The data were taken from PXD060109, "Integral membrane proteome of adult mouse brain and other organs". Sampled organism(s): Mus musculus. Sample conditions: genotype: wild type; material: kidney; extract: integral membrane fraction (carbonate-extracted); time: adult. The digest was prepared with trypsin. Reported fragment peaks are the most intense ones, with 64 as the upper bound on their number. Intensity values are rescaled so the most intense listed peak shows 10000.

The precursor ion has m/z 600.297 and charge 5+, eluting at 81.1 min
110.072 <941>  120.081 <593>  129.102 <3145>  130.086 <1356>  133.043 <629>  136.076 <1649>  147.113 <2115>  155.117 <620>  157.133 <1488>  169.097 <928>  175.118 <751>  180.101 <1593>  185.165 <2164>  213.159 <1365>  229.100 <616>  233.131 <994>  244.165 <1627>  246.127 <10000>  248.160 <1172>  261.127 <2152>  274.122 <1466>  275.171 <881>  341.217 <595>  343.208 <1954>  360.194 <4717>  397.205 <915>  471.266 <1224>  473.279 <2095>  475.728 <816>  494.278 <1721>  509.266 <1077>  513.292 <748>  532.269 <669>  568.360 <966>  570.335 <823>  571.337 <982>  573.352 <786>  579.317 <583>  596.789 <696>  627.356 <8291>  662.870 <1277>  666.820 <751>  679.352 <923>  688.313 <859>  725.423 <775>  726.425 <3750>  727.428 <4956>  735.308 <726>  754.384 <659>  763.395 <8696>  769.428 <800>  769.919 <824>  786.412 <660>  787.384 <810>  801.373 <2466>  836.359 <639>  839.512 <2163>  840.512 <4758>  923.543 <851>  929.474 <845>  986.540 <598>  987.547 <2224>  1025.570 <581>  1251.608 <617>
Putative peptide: ALNDHHVYLEGTLLKPNM[Oxidation]VTAGHAC[Trioxidation]TK, 30%
Neutral mass: 2996.449 Da
Ion assignments:
110.072 <941>(imm. H)  120.081 <593>(none)  129.102 <3145>(y1-H2O)  130.086 <1356>(y1-NH3)  133.043 <629>(none)  136.076 <1649>(imm. Y)  147.113 <2115>(y1)  155.117 <620>(none)  157.133 <1488>(a2)  169.097 <928>(none)  175.118 <751>(none)  180.101 <1593>(none)  185.165 <2164>(none)  213.159 <1365>(none)  229.100 <616>(none)  233.131 <994>(none)  244.165 <1627>(none)  246.127 <10000>(none)  248.160 <1172>(y2)  261.127 <2152>(none)  274.122 <1466>(none)  275.171 <881>(none)  341.217 <595>(none)  343.208 <1954>(none)  360.194 <4717>(none)  397.205 <915>(none)  471.266 <1224>(none)  473.279 <2095>(none)  475.728 <816>(b8++)  494.278 <1721>(none)  509.266 <1077>(none)  513.292 <748>(none)  532.269 <669>(b9++)  568.360 <966>(none)  570.335 <823>(none)  571.337 <982>(none)  573.352 <786>(none)  579.317 <583>(none)  596.789 <696>(b10++)  627.356 <8291>(none)  662.870 <1277>(none)  666.820 <751>(b12-H2O++)  679.352 <923>(none)  688.313 <859>(b6)  725.423 <775>(none)  726.425 <3750>(none)  727.428 <4956>(none)  735.308 <726>(y7)  754.384 <659>(none)  763.395 <8696>(none)  769.428 <800>(none)  769.919 <824>(none)  786.412 <660>(none)  787.384 <810>(b7)  801.373 <2466>(none)  836.359 <639>(y8)  839.512 <2163>(none)  840.512 <4758>(none)  923.543 <851>(none)  929.474 <845>(none)  986.540 <598>(none)  987.547 <2224>(none)  1025.570 <581>(none)  1251.608 <617>(none)